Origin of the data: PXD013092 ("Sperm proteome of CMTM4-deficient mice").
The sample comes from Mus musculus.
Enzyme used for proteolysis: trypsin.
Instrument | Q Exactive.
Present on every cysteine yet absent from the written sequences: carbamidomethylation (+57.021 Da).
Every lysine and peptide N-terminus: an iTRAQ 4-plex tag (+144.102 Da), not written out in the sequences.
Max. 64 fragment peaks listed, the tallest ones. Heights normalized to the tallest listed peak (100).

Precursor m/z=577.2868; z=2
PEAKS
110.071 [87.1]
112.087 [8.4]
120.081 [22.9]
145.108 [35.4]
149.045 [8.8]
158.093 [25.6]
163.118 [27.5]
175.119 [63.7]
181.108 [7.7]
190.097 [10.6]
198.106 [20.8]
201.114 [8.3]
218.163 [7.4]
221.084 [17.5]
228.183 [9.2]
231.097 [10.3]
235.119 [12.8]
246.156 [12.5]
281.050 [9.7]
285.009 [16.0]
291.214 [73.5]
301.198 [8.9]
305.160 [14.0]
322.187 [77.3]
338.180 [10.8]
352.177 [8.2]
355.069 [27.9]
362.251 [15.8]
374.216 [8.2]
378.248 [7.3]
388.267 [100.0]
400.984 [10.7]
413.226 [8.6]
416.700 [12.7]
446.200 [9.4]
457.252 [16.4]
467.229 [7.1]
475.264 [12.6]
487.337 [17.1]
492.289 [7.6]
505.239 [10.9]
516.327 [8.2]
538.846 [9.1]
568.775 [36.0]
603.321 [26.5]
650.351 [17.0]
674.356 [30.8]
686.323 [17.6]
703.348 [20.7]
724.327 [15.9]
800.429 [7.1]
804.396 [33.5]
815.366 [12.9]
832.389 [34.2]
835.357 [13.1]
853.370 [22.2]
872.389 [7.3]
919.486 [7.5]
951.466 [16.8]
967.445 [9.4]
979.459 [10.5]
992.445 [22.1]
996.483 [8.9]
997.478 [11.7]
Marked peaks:
y1 +R: 175.119
y2 +F: 322.187
y6: 724.327
y7 +E: 853.370
b5: 703.348
b5++: 352.177
b6 +E: 832.389
b6++: 416.700
b7 +F: 979.459
y1-NH3: 158.093
y2-NH3: 305.160
y7-H2O: 835.357
b2-NH3: 413.226
b5-NH3: 686.323
b6-NH3: 815.366
a6: 804.396
a7: 951.466
precursor-NH3++: 568.775
imm. R-NH3: 112.087
imm. F: 120.081
whole tag: 145.108
Peptide call: RESGEEFR (very high)
Formula: C45[13C]3H76N15[15N]O17 | Cleavages seen: 5 of 7 | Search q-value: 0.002 | Organism: Mus musculus